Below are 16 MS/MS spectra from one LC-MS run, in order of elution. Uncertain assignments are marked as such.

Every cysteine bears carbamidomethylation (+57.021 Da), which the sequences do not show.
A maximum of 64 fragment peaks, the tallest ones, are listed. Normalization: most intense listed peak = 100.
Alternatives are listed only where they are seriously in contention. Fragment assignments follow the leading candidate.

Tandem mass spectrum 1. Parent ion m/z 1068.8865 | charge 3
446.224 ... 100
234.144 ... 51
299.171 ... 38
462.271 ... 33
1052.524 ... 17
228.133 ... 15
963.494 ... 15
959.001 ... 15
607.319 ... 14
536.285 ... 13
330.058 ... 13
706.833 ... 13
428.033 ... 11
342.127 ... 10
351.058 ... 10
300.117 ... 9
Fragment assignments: {"y2": 234.144, "y4": 446.224, "y10": 1052.524, "b2": 228.133, "b3": 299.171, "b12^2": 706.833, "y9-H2O": 963.494, "PDS internal": 300.117}
Match: LNAMYQAAHHQFVASALAVKAGHDIIPDSK with an M+1 precursor (confidence 0.60) or another sequence or form (confidence 0.40)

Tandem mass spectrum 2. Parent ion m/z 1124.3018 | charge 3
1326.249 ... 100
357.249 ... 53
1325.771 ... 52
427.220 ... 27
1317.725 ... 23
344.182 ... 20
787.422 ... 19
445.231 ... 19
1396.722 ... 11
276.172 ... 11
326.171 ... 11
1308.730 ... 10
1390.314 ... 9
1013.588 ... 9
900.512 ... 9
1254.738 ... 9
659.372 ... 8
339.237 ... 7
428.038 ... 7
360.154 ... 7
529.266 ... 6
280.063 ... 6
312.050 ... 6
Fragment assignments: {"y3": 357.249, "y6": 659.372, "y8": 787.422, "y9": 900.512, "y10": 1013.588, "y13": 1254.738, "b3": 344.182, "b4": 445.231, "y3-H2O": 339.237, "b3-H2O": 326.171, "b4-H2O": 427.220, "FK internal": 276.172, "NSGT internal": 360.154}
Match: TLETFKPVNSGTLASLGRKDAVAIIGANSTPLK with an M+1 precursor (confidence 0.65) or TLETFKPVN(deam)SGTLASLGRKDAVAIIGANSTPLK (confidence 0.25)

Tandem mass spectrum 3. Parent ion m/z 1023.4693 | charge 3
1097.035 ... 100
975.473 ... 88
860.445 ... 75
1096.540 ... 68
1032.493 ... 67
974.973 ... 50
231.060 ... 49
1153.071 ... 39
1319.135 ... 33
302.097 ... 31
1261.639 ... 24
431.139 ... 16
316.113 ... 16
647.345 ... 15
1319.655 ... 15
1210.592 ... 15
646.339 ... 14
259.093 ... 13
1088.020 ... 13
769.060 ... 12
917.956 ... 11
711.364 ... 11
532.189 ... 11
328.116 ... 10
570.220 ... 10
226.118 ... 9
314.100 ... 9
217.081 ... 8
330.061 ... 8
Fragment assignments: {"y11^2": 646.339, "y14^2": 860.445, "y15^2": 917.956, "y16^2": 974.973, "y17^2": 1032.493, "y18^2": 1096.540, "y19^2": 1153.071, "y20^2": 1210.592, "b2": 231.060, "b3": 302.097, "b4": 431.139, "y18-NH3^2": 1088.020, "DT internal": 217.081, "DAE internal": 316.113, "y16^2 13C": 975.473, "y18^2 13C": 1097.035}
Match: DDAEDTDIKDNDWIECFNRNGVVVAR with an M+2 precursor (confidence 0.90)

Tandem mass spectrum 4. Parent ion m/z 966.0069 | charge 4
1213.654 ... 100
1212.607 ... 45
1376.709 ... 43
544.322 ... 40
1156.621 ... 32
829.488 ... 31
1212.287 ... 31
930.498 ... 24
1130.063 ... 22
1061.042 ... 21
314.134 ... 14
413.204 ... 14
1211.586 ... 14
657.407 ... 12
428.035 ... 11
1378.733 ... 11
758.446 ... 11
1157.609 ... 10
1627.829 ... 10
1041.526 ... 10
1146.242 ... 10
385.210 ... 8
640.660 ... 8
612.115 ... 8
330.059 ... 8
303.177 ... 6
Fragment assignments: {"y3": 303.177, "y6": 544.322, "y7": 657.407, "y8": 758.446, "y9": 829.488, "y12": 1156.621, "y13": 1213.654, "y14": 1376.709, "y16": 1627.829, "PTD internal": 314.134, "PTDV internal": 413.204}
Match: IIPTDVIAFRKMYGHTEFINHYGPTEATIGAIAGR with an M+1 precursor (confidence 0.45) or IIPTDVLAFRKMYGHTEFINHYGPTEATIGAIAGR with an M+1 precursor (confidence 0.45)

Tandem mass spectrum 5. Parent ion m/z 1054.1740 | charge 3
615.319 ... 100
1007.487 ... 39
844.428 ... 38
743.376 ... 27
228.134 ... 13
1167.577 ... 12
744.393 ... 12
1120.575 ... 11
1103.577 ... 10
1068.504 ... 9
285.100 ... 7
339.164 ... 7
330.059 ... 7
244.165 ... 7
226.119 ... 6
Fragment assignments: {"y5": 615.319, "y7": 743.376, "y8": 844.428, "y9": 1007.487, "y10": 1120.575, "b2": 285.100, "b10": 1068.504, "b11": 1167.577, "b11-CH4SO": 1103.577, "PQ internal": 226.119}
Match: HM(ox)LLAASQEAVSYGANTFMIYTGAPQNTR with an M+2 precursor (confidence 0.80) or HM(ox)LLAASQEAVSYGAN(deam)TFMIYTGAPQNTR with an M+1 precursor (confidence 0.10)

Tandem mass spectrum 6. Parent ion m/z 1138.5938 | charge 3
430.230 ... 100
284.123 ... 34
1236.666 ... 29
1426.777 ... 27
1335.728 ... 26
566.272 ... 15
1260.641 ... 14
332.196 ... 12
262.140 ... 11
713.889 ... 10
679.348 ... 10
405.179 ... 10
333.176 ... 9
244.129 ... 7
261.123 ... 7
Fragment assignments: {"y2": 262.140, "y3": 333.176, "y4": 430.230, "y12": 1236.666, "y13": 1335.728, "b3": 332.196, "y2-H2O": 244.129, "PAD internal": 284.123, "FEQ internal": 405.179}
Match: ALFEQPTVRQLAAYMEASAVSGGHQVLKPADK with an M+1 precursor (confidence 0.30) or ALFEQPTVRQ(deam)LAAYMEASAVSGGHQVLKPADK (confidence 0.15) or ALFEQ(deam)PTVRQLAAYMEASAVSGGHQVLKPADK (confidence 0.15) or another sequence or form (confidence 0.40)

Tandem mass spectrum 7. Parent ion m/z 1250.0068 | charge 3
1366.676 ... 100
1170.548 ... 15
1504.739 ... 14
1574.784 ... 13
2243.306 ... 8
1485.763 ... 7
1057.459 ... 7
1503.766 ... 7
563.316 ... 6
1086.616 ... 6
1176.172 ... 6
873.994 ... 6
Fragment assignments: {"y8": 1057.459, "y9": 1170.548, "y11": 1366.676, "y13": 1574.784, "b5": 563.316}
Match: YGTKLTITHFVSRAAVLALQAHPVLNSFYQNER with an M+3 precursor (confidence 0.55) or another sequence or form (confidence 0.45)

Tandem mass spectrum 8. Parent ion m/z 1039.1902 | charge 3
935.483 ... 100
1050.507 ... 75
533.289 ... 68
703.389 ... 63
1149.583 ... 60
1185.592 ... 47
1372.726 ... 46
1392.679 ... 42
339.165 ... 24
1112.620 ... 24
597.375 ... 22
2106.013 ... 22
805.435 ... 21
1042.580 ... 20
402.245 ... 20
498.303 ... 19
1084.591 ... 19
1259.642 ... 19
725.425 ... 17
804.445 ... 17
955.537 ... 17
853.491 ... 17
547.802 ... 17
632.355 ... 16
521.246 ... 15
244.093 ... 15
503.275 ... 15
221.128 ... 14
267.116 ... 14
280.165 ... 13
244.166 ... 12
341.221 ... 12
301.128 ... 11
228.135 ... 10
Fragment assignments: {"y3": 402.245, "y4": 533.289, "y5": 632.355, "y6": 703.389, "y7": 804.445, "y8": 935.483, "y9": 1050.507, "y10": 1149.583, "y12": 1392.679, "b4": 498.303, "b5": 597.375, "b6": 725.425, "b7": 853.491, "b10": 1112.620, "b11": 1259.642, "b12": 1372.726, "b10-H2O^2": 547.802, "VQ internal": 228.135, "NE internal": 244.093}
Match: RLVEVQQTSAM(ox)LTTFNEVDMTAVMNLR with an M+2 precursor (confidence 0.99)

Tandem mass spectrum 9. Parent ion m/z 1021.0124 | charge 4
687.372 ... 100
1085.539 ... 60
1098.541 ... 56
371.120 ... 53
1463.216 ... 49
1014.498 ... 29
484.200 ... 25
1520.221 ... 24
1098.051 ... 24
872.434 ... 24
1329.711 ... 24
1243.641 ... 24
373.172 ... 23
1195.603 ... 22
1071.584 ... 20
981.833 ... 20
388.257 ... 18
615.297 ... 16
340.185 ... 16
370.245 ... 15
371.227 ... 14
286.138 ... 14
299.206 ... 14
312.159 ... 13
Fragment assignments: {"y3": 388.257, "y6": 687.372, "y8": 872.434, "y20^2": 1098.051, "y22^2": 1243.641, "y27^2": 1520.221, "b6": 615.297, "y3-H2O": 370.245, "y3-NH3": 371.227, "GDL internal": 286.138, "SGDL internal": 373.172}
Match: LIESGDLVTLDFGAYYKGYCSDITRTVAVGQPSDQLK with an M+1 precursor (confidence 0.55) or LIESGDLVTLDFGAYYKGYCSDITRTVAVGQ(deam)PSDQLK (confidence 0.05) or another sequence or form (confidence 0.40)

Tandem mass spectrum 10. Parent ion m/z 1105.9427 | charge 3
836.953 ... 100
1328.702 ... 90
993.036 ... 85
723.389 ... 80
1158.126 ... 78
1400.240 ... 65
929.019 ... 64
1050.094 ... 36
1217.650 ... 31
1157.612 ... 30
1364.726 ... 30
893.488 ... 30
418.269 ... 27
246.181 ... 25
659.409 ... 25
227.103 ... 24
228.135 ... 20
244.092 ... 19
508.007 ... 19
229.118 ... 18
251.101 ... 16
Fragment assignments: {"y2": 246.181, "y4": 418.269, "y7": 659.409, "y12": 1217.650, "b12^2": 723.389, "b14^2": 836.953, "b15^2": 893.488, "b16^2": 929.019, "b17^2": 993.036, "b20^2": 1157.612, "b23^2": 1328.702, "VQ internal": 228.135, "EV internal": 229.118, "QD internal": 244.092}
Match: VRGYRIELSEIEVQLAQLSEVQDAAVTAVK with an M+1 precursor (confidence 0.90)

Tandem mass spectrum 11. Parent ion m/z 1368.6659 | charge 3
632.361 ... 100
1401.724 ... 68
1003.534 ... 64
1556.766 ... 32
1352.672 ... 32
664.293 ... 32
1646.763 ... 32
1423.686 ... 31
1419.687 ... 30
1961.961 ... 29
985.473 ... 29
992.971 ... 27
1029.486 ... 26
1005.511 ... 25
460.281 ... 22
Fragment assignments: {"y4": 460.281, "y6": 632.361, "y9": 1003.534, "y13": 1401.724, "b6": 664.293, "b11": 1352.672, "b12": 1423.686}
Match: SFSENVKQRFEAMNWEVLYVEDGNNIEELTAAIEK with an M+1 precursor (confidence 0.55) or another sequence or form (confidence 0.45)

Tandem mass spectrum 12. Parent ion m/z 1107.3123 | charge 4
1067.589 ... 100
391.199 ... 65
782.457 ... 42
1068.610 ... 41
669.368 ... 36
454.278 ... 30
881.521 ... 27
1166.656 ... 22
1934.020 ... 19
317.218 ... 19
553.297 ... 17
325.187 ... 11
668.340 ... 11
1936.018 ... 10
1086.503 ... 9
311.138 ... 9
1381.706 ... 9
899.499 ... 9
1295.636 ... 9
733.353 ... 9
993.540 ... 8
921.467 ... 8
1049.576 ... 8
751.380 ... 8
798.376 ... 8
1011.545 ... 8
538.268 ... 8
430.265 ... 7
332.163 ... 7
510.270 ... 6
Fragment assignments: {"y3": 317.218, "y4": 454.278, "y6": 669.368, "y7": 782.457, "y8": 881.521, "y10": 1067.589, "y11": 1166.656, "y18": 1934.020, "b3": 391.199, "b4": 538.268, "b10": 1295.636, "y9-NH3": 993.540, "y10-H2O": 1049.576, "a4": 510.270, "YF internal": 311.138, "PIN internal": 325.187, "PINLD internal": 553.297}
Match: NLYFVCLTHFSETVDGYVAFKPINLDNTVGEVLSQHGLK with an M+1 precursor (confidence 0.85) or another sequence or form (confidence 0.15)

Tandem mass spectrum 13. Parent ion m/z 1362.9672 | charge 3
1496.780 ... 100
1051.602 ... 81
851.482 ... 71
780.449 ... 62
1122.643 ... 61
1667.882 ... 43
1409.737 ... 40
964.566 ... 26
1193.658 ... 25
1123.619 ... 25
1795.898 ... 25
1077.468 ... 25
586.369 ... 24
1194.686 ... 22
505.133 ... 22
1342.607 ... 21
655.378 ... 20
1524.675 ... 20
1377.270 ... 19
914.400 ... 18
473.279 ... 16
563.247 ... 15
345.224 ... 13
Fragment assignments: {"y3": 345.224, "y4": 473.279, "y5": 586.369, "y7": 780.449, "y8": 851.482, "y9": 964.566, "y10": 1051.602, "y11": 1122.643, "y12": 1193.658, "y14": 1409.737, "y15": 1496.780, "y18": 1795.898, "b5": 563.247, "b8": 914.400, "b9": 1077.468, "b13-NH3": 1524.675}
Match: DSFNVVDHYTYSICGDGDLMEGISSEAASLAGHLQLGR with an M+2 precursor (confidence 0.90)

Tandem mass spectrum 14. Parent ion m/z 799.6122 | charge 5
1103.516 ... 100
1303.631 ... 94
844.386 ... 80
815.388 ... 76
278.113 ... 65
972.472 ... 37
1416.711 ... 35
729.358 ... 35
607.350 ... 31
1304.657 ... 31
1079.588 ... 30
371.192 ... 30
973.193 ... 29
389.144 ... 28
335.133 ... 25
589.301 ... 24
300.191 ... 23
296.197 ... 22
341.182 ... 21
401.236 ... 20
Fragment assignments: {"y6": 729.358, "y7": 844.386, "y8": 972.472, "y9": 1103.516, "y11": 1303.631, "y12": 1416.711, "b3": 300.191, "b4": 401.236, "b9": 815.388, "YN internal": 278.113, "NGY internal": 335.133, "IEQ internal": 371.192}
Match: SLVTDGANGYVIEQYNIEKLGQAIISLMKDESTHQK with an M+1 precursor (confidence 0.70) or SLVTDGAN(deam)GYVIEQYNIEKLGQAIISLMKDESTHQK (confidence 0.10) or SLVTDGANGYVIEQYN(deam)IEKLGQAIISLMKDESTHQK (confidence 0.05) or another sequence or form (confidence 0.15)

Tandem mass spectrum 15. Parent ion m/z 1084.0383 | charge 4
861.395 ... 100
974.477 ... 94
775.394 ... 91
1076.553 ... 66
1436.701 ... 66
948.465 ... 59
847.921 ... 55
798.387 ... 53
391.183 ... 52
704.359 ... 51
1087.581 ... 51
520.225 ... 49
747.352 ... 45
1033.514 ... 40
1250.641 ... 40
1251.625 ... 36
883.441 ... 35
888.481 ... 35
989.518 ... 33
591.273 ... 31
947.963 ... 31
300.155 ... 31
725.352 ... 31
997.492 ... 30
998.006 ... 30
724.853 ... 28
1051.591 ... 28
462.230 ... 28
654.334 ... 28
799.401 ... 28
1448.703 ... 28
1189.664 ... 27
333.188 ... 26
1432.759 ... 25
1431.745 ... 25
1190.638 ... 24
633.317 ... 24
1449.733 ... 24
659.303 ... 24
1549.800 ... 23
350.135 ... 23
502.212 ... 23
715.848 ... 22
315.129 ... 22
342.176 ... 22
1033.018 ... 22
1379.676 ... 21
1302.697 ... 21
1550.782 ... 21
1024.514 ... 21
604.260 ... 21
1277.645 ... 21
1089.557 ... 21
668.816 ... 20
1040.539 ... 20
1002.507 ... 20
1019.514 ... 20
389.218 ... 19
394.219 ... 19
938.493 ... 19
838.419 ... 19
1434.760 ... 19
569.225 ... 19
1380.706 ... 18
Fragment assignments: {"y3": 391.183, "y4": 520.225, "y5": 633.317, "y6": 747.352, "y7": 861.395, "y8": 974.477, "y9": 1087.581, "y10": 1250.641, "y11": 1379.676, "y12": 1436.701, "y13": 1549.800, "y13^2": 775.394, "b3": 394.219, "b5": 654.334, "b12": 1448.703, "b12^2": 724.853, "b13^2": 798.387, "b14^2": 847.921, "b15^2": 883.441, "b16^2": 947.963, "b17^2": 997.492, "b18^2": 1033.018, "y4-H2O": 502.212, "b11-H2O^2": 659.303, "b12-H2O^2": 715.848, "b18-NH3^2": 1024.514, "VAE internal": 300.155, "NEA internal": 315.129, "LNN internal": 342.176, "GEY internal": 350.135, "b12^2 13C": 725.352, "b16^2 13C": 948.465, "b18^2 13C": 1033.514}
Match: KHQPYPYGNYSIFVAEVASTTNEALLGEYLLNNLEDEK with an M+3 precursor (confidence 0.90) or KHQPYPYGNYSIFVAEVASTTN(deam)EALLGEYLLNNLEDEK with an M+2 precursor (confidence 0.10)

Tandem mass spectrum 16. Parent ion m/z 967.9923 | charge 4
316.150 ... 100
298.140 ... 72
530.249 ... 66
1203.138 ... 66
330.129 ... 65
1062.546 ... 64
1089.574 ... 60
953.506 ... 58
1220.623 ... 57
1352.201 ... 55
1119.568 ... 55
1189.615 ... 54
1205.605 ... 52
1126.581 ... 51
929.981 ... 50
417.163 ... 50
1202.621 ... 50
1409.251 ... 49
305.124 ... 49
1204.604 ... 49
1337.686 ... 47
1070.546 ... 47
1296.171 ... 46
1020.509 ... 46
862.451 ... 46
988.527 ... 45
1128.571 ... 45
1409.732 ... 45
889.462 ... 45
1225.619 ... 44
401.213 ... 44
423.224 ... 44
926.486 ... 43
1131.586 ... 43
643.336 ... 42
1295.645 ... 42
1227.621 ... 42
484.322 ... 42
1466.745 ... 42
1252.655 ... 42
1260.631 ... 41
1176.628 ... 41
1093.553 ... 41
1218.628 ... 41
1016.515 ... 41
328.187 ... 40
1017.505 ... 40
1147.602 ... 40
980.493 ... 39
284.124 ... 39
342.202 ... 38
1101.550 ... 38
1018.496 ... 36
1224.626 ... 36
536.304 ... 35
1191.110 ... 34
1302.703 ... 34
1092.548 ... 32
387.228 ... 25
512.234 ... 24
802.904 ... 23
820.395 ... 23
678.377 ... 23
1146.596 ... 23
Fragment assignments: {"y3": 401.213, "y4": 530.249, "y5": 643.336, "y8": 1020.509, "y9": 1119.568, "y10": 1218.628, "y21^2": 1224.626, "y23^2": 1295.645, "y24^2": 1352.201, "y29^3": 1093.553, "b19^2": 1017.505, "y4-H2O": 512.234, "y9-H2O": 1101.550}
Match: LETEDYDAIILAAAGLSRMGWKQDVVTEFLEPER with an M+3 precursor (confidence 0.90)

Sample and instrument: The sample was taken from Bacillus subtilis. Bacterial protein digestion, phosphopeptide enrichment, LC-MS/MS on a TripleTOF 5600. Protease: trypsin. Tandem mass spectra were obtained on TripleTOF 5600.